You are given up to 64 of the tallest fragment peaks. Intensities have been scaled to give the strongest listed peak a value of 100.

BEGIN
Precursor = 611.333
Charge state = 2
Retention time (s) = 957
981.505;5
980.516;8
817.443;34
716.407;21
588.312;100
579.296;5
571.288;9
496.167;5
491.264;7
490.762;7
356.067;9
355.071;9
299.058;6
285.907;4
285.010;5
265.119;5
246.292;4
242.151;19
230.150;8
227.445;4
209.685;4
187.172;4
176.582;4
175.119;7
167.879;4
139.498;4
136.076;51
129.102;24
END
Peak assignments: y1 (175.119), y4 (491.264), y5 (588.312), y6 (716.407), y8 (980.516), y8^2 (490.762), b3 (242.151), y5-NH3 (571.288), int TK (230.150), int YT (265.119), immonium Y (136.076)
Plausible peptides:
#1 AGLYTKPQTSR	99%
Modifications: none
Theoretical neutral mass: 1220.6513 Da
Matched intensity: 64%
Cleavages seen: 5 of 10
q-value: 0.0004
From protein: Small ribosomal subunit protein eS24 (rps24, Q75K27)
Location: 96-106
Neutral mass: 1220.651 Da
Residues the ladder does not order: A1-L3, Y4-T5, Q8-S10

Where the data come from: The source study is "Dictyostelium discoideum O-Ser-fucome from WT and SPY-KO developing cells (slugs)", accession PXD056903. Sample: Dictyostelium discoideum. Conditions of this sample: strain: AX3; genotype: wild type; treatment: immunoprecipitation with anti-O-Ser-fucose antibody; extract: anti-FOS immunoprecipitate. The sample was digested using trypsin. Spectra were acquired by HCD fragmentation; the instrument was Q Exactive Plus.